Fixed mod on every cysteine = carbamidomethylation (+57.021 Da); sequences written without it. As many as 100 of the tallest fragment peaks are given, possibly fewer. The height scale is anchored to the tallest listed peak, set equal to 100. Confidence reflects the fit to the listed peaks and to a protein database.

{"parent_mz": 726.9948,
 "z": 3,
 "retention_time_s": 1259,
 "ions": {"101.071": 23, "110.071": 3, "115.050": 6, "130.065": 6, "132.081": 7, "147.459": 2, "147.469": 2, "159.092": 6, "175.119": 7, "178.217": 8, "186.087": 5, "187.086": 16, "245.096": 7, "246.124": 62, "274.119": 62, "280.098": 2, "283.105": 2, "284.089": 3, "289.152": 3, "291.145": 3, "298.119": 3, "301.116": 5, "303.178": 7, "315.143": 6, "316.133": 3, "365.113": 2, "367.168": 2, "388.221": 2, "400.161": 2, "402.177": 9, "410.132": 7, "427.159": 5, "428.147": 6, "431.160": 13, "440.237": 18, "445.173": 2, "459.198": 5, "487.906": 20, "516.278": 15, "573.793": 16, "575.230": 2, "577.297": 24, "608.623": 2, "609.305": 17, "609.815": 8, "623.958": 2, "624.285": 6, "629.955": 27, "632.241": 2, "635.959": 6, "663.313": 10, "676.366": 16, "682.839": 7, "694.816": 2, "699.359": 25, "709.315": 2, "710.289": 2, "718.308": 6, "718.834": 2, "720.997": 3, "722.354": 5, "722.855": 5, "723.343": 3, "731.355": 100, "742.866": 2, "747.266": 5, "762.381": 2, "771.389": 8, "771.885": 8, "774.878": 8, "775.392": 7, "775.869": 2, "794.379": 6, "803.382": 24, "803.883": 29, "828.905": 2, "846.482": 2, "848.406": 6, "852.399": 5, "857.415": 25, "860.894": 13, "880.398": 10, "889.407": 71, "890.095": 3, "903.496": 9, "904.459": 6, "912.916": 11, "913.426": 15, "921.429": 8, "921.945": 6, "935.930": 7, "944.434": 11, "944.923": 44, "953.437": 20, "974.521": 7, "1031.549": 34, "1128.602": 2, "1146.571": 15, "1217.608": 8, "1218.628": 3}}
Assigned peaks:
101.071  Q immonium
110.071  H immonium
159.092  W immonium
175.119  y1
186.087  int QG
245.096  int PM(+15.99)
246.124  a2
274.119  b2
289.152  y4^2
301.116  int QGD
303.178  y2
315.143  int WQ
316.133  int PM(+15.99)A
388.221  y6^2
402.177  b3
431.160  int PM(+15.99)AN(+0.98)
440.237  y3
459.198  b4
516.278  y10^2
573.793  y11^2
577.297  y4
609.305  y12^2
609.815  y12^2 iso1
635.959  y19^3
676.366  y5
699.359  y14-CH4SO^2
720.997  precursor-H2O^3
731.355  y14^2
742.866  y15-CH4SO^2
771.389  y16-CH4SO^2
771.885  y16-CH4SO^2 iso1
774.878  y15^2
775.392  y15^2 iso1
794.379  y16-H2O^2
803.382  y16^2
803.883  y16^2 iso1
828.905  y17-CH4SO^2
857.415  y18-CH4SO^2
860.894  y17^2
880.398  y18-H2O^2
889.407  y18^2
903.496  y8
921.429  y19-CH4SO^2
921.945  y19-CH4SO^2 iso1
944.434  y19-H2O^2
944.923  y19-NH3^2
953.437  y19^2
974.521  y9
1031.549  y10
1146.571  y11
1217.608  y12
1218.628  y12 iso1
Suggested sequence: SWQGDGSPM(+15.99)AN(+0.98)GAGAVVHHQR 0.99
Modified residues: oxidation on M9 and deamidation on N11; Bond coverage: 17 of 20

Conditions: Conditions of this sample: run type: standard; material: synthetic tryptic peptide pool. Mass spectrometer: Orbitrap Fusion ETD. Fragmentation method: HCD. The sample consists of synthetic peptides.